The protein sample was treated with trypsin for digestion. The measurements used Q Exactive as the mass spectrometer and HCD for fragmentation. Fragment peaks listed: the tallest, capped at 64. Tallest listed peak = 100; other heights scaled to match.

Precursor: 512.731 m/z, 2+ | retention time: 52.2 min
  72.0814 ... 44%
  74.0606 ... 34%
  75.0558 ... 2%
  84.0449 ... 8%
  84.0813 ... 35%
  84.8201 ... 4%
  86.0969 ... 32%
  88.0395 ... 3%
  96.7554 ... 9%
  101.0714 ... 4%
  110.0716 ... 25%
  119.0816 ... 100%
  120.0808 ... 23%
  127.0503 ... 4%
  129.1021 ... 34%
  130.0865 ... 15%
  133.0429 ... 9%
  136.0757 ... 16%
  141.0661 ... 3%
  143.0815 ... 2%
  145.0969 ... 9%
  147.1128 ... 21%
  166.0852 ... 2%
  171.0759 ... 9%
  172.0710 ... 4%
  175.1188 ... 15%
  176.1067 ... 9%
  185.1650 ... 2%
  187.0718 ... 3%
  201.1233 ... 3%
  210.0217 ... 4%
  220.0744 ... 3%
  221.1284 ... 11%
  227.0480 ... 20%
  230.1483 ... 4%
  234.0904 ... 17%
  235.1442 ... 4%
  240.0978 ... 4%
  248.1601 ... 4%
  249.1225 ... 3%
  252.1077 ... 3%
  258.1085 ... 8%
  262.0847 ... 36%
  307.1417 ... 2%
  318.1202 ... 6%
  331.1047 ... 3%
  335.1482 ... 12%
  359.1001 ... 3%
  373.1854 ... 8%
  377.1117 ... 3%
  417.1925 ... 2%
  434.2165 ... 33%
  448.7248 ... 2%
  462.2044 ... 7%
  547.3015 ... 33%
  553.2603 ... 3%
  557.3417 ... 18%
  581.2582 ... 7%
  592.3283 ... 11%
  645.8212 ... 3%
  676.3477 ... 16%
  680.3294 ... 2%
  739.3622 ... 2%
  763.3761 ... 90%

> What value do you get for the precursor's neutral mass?
Evaluating 2 × (m/z − 1.00728) gives 1023.447 Da.

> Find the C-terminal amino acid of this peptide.
R, arginine.

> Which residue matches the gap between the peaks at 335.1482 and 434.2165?
Here the gap is 99.0683, a match for valine (V) with its residue mass of 99.0684.

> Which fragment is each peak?
imm. V = 72.08, a1 = 74.06, imm. E-H2O = 84.04, imm. L/I = 86.10, imm. C(cam) = 133.04, y1 = 175.12, a2 = 234.09, b2 = 262.08, y2-NH3 = 318.12, b3-H2O = 331.10, y2 = 335.15, internal-C(+57.02)SE-H2O = 359.10, y6-H2O++ = 373.19, internal-C(+57.02)SE = 377.11, y3-NH3 = 417.19, y3 = 434.22, y7++ = 462.20, y4 = 547.30, y5 = 676.35, y6 = 763.38

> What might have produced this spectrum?
TC(+57.02)SEIVC(+57.02)R
Assignment confidence: confident
Alternative assignments: none found

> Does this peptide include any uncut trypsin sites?
None were missed.

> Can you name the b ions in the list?
b2.

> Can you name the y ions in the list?
y1, y2, y3, y4, y5, y6 and y7.

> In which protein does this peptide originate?
Agrin (TRIADDRAFT_57635, B3S003, Trichoplax adhaerens), residues 144 to 151.